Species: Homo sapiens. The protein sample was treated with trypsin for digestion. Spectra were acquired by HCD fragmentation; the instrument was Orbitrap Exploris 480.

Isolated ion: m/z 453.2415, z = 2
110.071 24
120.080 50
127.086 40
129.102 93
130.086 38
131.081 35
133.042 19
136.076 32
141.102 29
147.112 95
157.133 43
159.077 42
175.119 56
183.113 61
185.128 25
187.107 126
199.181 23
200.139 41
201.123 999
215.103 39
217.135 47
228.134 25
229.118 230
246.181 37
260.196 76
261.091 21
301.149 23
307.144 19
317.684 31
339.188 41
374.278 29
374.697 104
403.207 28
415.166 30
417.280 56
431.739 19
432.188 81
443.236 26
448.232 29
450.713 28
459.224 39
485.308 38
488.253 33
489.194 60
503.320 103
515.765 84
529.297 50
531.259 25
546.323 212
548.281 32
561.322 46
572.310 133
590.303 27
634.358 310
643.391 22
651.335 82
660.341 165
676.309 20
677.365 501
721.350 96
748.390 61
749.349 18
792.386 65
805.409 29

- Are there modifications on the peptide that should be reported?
  Yep: carbamylation on K5.

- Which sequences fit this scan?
  #1 DLMEK(carb)VK: 0.90

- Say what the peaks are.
  201.123  a2
677.365  y5
229.118  b2
546.323  y4
660.341  y5-NH3
147.112  y1
129.102  y1-H2O
432.188  int(MEK(carb))
489.194  b4
417.280  y3
529.297  y4-NH3
339.188  y5^2+
130.086  y1-NH3
246.181  y2
531.259  int(MEK(carb)V)
301.149  int(EK(carb))
261.091  int(ME)

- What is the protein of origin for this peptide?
  Apolipoprotein A-II (APOA2, P02652), residues 47 to 53.

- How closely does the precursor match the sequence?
  A theoretical m/z of 453.2417 puts the error at -0.4 ppm.